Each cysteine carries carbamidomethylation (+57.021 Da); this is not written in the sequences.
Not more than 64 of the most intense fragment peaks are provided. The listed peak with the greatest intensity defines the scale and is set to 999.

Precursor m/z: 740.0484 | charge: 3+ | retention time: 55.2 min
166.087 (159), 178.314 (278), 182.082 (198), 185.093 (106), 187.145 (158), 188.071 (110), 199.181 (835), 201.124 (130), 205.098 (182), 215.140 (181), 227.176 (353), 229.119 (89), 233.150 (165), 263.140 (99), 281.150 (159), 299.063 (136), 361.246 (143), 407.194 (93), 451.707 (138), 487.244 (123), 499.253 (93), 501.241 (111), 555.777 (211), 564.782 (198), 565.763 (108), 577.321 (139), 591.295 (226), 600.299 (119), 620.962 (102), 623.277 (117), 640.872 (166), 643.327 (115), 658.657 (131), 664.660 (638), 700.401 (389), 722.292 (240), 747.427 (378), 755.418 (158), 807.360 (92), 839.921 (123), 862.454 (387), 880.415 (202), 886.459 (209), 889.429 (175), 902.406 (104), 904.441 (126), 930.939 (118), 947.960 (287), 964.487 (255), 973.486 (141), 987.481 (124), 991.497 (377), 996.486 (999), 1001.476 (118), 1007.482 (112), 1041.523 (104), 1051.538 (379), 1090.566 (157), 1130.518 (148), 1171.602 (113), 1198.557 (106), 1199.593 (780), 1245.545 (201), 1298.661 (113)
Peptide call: ILPSEGKM[Oxidation]QQVEN[Deamidated]GLSEKTL [secure, 99%]
Mods: oxidation on M8 and deamidation on N13
Chemical formula: C94H160N24O35S
Theoretical neutral mass: 2217.1199 Da
Error: +1.6 ppm
Bonds covered: 11 of 19
Protein match: Plasma serine protease inhibitor (SERPINA5, P05154)
Position in protein: 268-287
Protein's organism: Homo sapiens
Explained peaks:
m/z 233.150: y2
m/z 361.246: y3
m/z 577.321: y5
m/z 747.427: y7
m/z 862.454: y8
m/z 991.497: y9
m/z 1090.566: y10
m/z 839.921: y15(2+)
m/z 904.441: y16(2+)
m/z 947.960: y17(2+)
m/z 996.486: y18(2+)
m/z 664.660: y18(3+)
m/z 227.176: b2
m/z 215.140: y2-18
m/z 973.486: y9-18
m/z 487.244: y9-18(2+)
m/z 964.487: y18-64(2+)
m/z 987.481: y18-18(2+)
m/z 199.181: a2
m/z 185.093: internal PS
m/z 201.124: internal LS
m/z 229.119: internal VE
m/z 499.253: internal PSEGK

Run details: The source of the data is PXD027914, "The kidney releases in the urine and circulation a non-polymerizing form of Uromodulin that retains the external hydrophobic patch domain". The sample is from Homo sapiens. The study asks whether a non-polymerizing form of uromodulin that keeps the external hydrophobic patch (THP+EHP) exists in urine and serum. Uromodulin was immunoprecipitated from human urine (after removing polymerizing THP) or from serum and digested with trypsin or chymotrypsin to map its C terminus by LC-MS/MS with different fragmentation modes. Sample details: method: Orbitrap Fusion Lumos, chymotrypsin digest, EThcD. Cleaved with chymotrypsin. The fragments were produced by HCD.